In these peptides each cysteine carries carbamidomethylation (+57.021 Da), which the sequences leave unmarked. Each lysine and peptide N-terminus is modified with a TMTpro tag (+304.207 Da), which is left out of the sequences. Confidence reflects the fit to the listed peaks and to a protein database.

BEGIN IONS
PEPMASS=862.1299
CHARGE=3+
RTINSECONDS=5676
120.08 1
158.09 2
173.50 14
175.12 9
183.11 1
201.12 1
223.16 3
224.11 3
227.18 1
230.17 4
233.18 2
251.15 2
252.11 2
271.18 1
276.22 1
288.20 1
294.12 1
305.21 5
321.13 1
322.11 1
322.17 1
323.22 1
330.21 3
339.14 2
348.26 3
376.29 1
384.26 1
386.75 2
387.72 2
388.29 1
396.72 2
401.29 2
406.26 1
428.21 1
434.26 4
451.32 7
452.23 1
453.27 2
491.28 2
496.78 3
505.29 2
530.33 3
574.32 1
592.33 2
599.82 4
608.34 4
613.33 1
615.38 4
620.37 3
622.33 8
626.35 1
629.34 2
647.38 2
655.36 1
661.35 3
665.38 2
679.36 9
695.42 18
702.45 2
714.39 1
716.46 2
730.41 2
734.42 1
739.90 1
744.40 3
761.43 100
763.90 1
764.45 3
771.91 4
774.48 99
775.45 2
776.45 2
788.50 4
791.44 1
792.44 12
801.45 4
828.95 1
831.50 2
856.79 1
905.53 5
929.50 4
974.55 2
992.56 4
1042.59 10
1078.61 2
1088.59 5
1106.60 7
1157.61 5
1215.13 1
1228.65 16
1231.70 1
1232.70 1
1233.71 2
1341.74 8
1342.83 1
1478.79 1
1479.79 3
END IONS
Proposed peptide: EASSLLSNHIADLQAAEELLR [good, 90%]
PTMs: only the fixed ones
Chemical formula: C105[13C]7H187N29[15N]2O38
Matched intensity: 32%
Stretches of unproven order: A16-E17
Fragment ions:
| m/z | ion |
|---|---|
| 158.09 | y1-17 |
| 175.12 | y1 |
| 271.18 | y2-17 |
| 288.20 | y2 |
| 305.21 | tag ion |
| 321.13 | SNH-18 internal |
| 339.14 | SNH internal |
| 384.26 | y3-17 |
| 401.29 | y3 |
| 406.26 | a1 |
| 428.21 | ADLQ internal |
| 434.26 | b1 |
| 452.23 | LSNH internal |
| 505.29 | b2 |
| 530.33 | y4 |
| 574.32 | b3-18 |
| 592.33 | b3 |
| 613.33 | b9-18^2+ |
| 622.33 | b9^2+ |
| 661.35 | b4-18 |
| 679.36 | b4 |
| 714.39 | b11^2+ |
| 730.41 | y6 |
| 739.90 | y13^2+ |
| 764.45 | a5 |
| 771.91 | b12^2+ |
| 792.44 | b5 |
| 801.45 | y7 |
| 905.53 | b6 |
| 929.50 | y8 |
| 974.55 | b7-18 |
| 992.56 | b7 |
| 1042.59 | y9 |
| 1078.61 | a8 |
| 1088.59 | b8-18 |
| 1106.60 | b8 |
| 1157.61 | y10 |
| 1228.65 | y11 |
| 1341.74 | y12 |
| 1478.79 | y13 |

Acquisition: Origin (species): Rattus norvegicus. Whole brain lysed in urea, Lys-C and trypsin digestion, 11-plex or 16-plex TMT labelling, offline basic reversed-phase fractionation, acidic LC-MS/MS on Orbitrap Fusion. The sample: material: whole brain. Peptides were generated by digestion with trypsin. Instrument: Orbitrap Fusion (fragmentation by HCD).